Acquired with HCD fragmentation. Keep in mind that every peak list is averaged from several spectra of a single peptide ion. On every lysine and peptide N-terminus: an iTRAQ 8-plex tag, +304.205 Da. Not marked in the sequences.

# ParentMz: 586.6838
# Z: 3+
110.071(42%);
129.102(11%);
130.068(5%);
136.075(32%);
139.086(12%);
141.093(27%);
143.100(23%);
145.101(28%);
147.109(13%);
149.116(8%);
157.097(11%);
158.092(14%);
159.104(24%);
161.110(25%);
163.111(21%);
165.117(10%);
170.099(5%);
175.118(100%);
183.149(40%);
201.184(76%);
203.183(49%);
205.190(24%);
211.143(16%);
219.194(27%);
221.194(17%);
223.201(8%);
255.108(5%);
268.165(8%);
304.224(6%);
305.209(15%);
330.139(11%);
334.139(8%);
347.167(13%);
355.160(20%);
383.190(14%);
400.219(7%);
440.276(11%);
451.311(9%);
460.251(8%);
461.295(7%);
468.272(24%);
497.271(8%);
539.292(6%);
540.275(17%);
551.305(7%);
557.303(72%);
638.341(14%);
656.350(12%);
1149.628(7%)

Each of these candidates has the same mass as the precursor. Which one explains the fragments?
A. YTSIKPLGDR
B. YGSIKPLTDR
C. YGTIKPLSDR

A fits best. Series b and y, matched ions: 6 for A, 2 for B and 2 for C.

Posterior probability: 0.99
Matched peaks: 136.075 is Imm-Y, 158.092 is y1-17, 175.118 is y1, 268.165 is PLG internal, 305.209 is intact tag, 330.139 is y3-17, 347.167 is y3, 383.190 is PLGD internal, 440.276 is a1, 460.251 is y4, 468.272 is b1, 539.292 is y5-18, 540.275 is y5-17, 557.303 is y5, 638.341 is b3-18, 656.350 is b3